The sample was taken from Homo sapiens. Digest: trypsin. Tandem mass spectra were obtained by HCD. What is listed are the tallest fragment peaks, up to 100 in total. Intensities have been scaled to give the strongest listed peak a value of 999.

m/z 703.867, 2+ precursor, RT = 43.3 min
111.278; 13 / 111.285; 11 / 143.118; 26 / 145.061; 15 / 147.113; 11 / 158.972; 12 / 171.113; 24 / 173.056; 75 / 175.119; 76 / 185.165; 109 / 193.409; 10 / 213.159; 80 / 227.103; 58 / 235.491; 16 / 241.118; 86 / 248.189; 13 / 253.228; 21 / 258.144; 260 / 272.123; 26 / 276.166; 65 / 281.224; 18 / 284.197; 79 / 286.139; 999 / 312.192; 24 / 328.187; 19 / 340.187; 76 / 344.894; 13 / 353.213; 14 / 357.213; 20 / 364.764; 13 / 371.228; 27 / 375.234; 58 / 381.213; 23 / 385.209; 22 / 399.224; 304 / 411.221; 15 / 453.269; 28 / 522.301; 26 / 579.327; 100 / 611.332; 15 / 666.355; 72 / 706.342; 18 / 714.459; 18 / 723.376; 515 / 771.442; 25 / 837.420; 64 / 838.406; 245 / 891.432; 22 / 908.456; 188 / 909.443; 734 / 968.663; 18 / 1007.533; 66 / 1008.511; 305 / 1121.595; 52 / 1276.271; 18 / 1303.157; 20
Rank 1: DGLLVAN(deam)GSGFVTR
Confidence: high
Close rivals: none
Mods: deamidation on N7
Elemental formula: C61H99N17O21
Theoretical neutral mass: 1405.7201 Da
Backbone bonds with an ion: 12 of 13
Protein match: Peroxisome proliferator-activated receptor delta (PPARD, Q03181)
Position in protein: 301-314
Organism: Homo sapiens
Peak assignments:
143.12 → int. GL-CO
145.06 → a2
171.11 → int. GL
173.06 → b2
175.12 → y1
185.17 → int. LV-CO
213.16 → int. LV
258.14 → a3
276.17 → y2
284.20 → int. GLL
286.14 → b3
371.23 → a4
375.23 → y3
381.21 → b4-H2O
399.22 → b4
522.30 → y4
579.33 → y5
666.36 → y6
723.38 → y7
838.41 → y8
891.43 → y9-H2O
909.44 → y9
1008.51 → y10
1121.60 → y11